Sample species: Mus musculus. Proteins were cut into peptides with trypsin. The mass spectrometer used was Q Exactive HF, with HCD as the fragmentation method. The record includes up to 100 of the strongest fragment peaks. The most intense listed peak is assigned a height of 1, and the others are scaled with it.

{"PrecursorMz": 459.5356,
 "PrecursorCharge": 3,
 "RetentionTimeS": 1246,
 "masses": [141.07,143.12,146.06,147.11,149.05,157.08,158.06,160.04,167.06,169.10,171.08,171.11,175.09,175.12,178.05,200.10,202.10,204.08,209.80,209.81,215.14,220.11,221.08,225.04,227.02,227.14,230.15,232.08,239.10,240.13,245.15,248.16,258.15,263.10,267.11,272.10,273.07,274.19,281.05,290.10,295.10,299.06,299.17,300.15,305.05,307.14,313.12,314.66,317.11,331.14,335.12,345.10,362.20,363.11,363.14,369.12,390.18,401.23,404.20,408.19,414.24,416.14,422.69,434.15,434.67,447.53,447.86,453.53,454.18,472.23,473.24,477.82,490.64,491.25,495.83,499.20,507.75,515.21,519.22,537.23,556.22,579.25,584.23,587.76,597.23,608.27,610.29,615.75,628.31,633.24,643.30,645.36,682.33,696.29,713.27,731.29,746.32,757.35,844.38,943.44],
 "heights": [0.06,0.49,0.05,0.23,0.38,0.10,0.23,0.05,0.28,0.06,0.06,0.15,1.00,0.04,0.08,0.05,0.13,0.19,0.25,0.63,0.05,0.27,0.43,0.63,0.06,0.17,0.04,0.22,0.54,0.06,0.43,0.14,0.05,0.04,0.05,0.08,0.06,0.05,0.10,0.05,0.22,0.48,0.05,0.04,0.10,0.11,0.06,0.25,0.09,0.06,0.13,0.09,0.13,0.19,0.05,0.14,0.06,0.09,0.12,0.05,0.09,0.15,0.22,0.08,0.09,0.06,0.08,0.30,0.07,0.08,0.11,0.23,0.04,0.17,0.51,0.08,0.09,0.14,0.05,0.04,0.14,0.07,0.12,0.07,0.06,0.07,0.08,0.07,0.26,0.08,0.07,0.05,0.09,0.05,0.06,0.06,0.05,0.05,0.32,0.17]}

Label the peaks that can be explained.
{"147.11": "y(1)", "175.09": "a(1)", "230.15": "y(2)-H2O", "240.13": "int. AVS-H2O", "248.16": "y(2)", "258.15": "int. AVS", "314.66": "y(5)++", "331.14": "int. C(cam)AV", "335.12": "a(2)", "345.10": "b(2)-H2O", "362.20": "y(3)", "363.11": "b(2)", "416.14": "b(3)-H2O", "422.69": "y(7)++", "434.15": "b(3)", "434.67": "b(7)-H2O++", "453.53": "precursor-H2O+++", "472.23": "y(8)++", "473.24": "y(4)-H2O", "491.25": "y(4)", "499.20": "b(8)-H2O++", "507.75": "y(9)++", "515.21": "b(4)-H2O", "556.22": "b(9)-H2O++", "579.25": "y(10)-NH3++", "587.76": "y(10)++", "610.29": "y(5)-H2O", "615.75": "b(10)++", "628.31": "y(5)", "731.29": "b(6)-H2O", "757.35": "y(6)", "844.38": "y(7)", "943.44": "y(8)"}

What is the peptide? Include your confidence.
W(ox)C(cam)AVSEHENTK (confidence 0.90)

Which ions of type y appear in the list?
y1, y2, y3, y4, y5, y6, y7, y8, y9 and y10.

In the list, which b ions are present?
b2, b3 and b10.

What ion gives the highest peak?
The annotation at m/z 175.09 is a(1), which stands for the first residue (W), charge 1+, minus CO.

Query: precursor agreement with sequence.
The calculated m/z equals 459.5348; accordingly, the error equals +1.7 ppm.